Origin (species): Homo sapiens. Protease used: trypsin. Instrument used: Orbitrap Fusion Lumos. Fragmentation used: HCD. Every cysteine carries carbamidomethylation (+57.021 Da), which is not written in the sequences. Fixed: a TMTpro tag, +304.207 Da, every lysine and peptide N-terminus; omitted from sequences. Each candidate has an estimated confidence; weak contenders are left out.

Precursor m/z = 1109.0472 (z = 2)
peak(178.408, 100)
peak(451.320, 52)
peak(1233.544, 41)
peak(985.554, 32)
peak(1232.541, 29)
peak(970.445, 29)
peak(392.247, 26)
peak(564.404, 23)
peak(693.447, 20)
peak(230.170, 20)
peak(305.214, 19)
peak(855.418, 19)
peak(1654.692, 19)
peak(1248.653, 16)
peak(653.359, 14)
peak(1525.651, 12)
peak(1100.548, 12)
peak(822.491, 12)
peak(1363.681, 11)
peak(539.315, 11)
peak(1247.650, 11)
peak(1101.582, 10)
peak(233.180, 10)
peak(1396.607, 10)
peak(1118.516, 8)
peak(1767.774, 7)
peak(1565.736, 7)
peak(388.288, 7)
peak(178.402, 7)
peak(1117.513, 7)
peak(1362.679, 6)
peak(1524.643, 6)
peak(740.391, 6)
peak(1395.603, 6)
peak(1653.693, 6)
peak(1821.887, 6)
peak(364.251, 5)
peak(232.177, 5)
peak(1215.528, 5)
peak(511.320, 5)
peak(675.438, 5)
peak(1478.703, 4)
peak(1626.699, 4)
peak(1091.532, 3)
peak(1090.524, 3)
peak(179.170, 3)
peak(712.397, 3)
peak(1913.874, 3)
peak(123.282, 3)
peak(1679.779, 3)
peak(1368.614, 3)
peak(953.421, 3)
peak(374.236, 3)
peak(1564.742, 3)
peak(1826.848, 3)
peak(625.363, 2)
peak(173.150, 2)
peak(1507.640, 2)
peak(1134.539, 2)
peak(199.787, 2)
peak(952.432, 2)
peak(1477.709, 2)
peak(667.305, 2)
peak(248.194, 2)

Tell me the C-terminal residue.
Residue: lysine (K).

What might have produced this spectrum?
1. SFNSDDFDYEELK - 0.99

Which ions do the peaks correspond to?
{"305.21": "intact tag", "364.25": "a1", "392.25": "b1", "451.32": "y1", "511.32": "a2", "539.32": "b2", "564.40": "y2", "625.36": "a3", "653.36": "b3", "675.44": "y3-H2O", "693.45": "y3", "712.40": "a4", "740.39": "b4", "822.49": "y4", "855.42": "b5", "952.43": "b6-H2O", "953.42": "b6-NH3", "970.45": "b6", "985.55": "y5", "1117.51": "b7", "1118.52": "b7 M+1", "1232.54": "b8", "1233.54": "b8 M+1", "1247.65": "y7", "1248.65": "y7 M+1", "1362.68": "y8", "1395.60": "b9", "1396.61": "b9 M+1", "1477.71": "y9", "1478.70": "y9 M+1", "1524.64": "b10", "1564.74": "y10", "1653.69": "b11"}

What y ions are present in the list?
y1, y2, y3, y4, y5, y7, y8, y9 and y10.

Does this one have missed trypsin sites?
The peptide contains none.